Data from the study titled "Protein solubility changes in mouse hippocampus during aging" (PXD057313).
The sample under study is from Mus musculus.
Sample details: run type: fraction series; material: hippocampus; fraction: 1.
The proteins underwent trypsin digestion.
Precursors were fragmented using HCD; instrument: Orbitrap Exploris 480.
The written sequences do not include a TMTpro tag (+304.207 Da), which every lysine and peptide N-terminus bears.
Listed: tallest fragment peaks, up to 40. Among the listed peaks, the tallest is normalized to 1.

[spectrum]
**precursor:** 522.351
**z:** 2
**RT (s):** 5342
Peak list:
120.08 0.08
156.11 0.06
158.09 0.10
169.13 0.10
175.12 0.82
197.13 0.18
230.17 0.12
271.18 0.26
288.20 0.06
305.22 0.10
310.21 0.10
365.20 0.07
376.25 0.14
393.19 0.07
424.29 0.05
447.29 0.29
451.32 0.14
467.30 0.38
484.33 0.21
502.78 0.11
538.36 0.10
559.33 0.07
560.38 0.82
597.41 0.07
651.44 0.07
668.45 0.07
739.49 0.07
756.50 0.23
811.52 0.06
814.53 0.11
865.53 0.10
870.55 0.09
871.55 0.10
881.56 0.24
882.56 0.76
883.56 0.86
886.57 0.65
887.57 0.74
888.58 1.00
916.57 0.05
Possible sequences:
- AALPVIR (confidence 98%)
Chemical formula: C42[13C]7H87N11[15N]2O11
Calculated monoisotopic mass: 1042.6824 Da
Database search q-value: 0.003
Assigned peaks: 175.12 y1, 288.20 y2, 484.33 y4, 597.41 y5, 668.45 y6, 376.25 b1, 447.29 b2, 560.38 b3, 756.50 b5, 158.09 y1-NH3, 271.18 y2-NH3, 467.30 y4-NH3, 310.21 LPV internal, 305.22 whole tag